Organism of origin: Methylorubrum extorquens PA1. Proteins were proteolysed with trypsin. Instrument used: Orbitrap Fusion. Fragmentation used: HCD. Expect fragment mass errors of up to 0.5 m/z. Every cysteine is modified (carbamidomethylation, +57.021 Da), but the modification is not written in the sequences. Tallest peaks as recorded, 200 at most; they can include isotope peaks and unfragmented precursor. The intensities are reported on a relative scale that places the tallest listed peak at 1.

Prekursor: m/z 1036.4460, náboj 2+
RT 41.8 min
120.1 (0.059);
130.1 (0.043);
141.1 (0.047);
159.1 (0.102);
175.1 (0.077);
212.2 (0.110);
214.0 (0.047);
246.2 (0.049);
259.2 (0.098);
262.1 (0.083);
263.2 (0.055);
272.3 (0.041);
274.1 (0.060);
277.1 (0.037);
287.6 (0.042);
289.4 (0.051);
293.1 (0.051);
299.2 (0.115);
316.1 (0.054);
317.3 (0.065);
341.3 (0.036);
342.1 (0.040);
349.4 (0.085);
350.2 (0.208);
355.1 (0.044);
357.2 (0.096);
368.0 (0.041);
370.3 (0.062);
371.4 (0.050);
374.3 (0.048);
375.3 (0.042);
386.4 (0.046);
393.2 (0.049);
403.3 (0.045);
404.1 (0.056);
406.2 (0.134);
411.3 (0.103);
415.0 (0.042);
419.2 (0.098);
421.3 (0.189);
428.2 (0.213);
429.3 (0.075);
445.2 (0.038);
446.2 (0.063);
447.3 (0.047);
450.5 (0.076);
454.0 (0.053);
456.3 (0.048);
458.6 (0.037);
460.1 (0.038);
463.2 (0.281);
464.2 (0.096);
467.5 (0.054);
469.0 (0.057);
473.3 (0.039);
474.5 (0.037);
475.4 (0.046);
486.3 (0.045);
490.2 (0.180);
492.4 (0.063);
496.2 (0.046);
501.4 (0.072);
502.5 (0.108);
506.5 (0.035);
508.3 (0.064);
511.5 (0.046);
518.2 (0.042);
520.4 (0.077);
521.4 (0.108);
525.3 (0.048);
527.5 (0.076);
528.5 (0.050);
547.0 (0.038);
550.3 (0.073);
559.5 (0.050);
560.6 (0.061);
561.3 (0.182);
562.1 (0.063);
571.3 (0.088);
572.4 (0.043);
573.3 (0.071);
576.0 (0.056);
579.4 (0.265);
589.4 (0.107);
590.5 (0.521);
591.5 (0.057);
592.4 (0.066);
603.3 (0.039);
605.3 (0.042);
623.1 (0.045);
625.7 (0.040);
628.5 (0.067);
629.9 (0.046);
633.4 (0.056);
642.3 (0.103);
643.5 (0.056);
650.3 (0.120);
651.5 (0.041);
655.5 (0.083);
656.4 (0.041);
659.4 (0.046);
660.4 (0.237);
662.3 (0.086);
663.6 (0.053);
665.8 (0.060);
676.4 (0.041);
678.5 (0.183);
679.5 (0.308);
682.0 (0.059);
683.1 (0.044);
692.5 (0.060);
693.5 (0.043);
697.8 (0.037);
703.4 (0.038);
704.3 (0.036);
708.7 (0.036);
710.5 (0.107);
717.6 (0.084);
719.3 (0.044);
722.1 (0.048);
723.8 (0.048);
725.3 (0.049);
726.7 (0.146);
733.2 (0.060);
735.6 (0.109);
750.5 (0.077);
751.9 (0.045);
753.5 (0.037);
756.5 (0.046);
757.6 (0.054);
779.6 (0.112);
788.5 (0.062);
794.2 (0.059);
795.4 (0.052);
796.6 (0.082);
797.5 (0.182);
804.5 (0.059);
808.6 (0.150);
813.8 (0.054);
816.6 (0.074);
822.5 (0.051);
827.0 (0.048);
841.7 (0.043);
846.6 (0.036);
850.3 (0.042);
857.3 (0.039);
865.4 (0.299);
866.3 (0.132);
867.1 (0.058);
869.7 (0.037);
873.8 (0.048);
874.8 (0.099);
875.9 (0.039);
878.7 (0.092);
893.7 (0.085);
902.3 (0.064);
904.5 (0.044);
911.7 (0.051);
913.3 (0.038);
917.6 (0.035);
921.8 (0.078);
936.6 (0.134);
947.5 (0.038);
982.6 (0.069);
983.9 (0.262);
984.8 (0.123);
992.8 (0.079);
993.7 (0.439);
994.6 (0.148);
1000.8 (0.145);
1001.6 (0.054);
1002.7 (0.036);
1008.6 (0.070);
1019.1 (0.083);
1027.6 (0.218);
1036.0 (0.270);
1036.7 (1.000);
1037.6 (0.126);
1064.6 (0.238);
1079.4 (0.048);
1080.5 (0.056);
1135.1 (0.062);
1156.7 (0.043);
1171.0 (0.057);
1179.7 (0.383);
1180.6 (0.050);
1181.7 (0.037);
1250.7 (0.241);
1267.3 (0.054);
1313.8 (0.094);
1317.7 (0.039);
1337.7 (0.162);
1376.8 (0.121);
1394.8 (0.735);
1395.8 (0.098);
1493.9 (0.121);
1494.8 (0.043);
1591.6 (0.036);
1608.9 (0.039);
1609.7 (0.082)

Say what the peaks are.
175.1 = y1 | 349.4 = y3 | 406.2 = y4 | 463.2 = y5 | 592.4 = y6 | 679.5 = y7 | 808.6 = y8 | 865.4 = y9 | 936.6 = y10 | 993.7 = y11 | 1064.6 = y12 | 1179.7 = y13 | 590.5 = y13^2 | 1250.7 = y14 | 1337.7 = y15 | 1394.8 = y16 | 1493.9 = y17 | 1608.9 = y18 | 878.7 = y19^2 | 317.3 = b4 | 579.4 = b6 | 678.5 = b7 | 735.6 = b8 | 822.5 = b9 | 893.7 = b10 | 1008.6 = b11 | 1609.7 = b18 | 212.2 = b3-H2O | 299.2 = b4-H2O | 561.3 = b6-H2O | 660.4 = b7-H2O | 804.5 = b9-H2O | 289.4 = a4 | 1027.6 = prec-H2O^2 | 464.2 = y5 isotope | 866.3 = y9 isotope | 994.6 = y11 isotope | 1180.6 = y13 isotope | 1395.8 = y16 isotope | 1494.8 = y17 isotope

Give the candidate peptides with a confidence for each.
ASASFDVGSADAGAGESEGGSSR 99%

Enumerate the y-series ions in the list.
y1, y3, y4, y5, y6, y7, y8, y9, y10, y11, y12, y13, y14, y15, y16, y17, y18 and y19.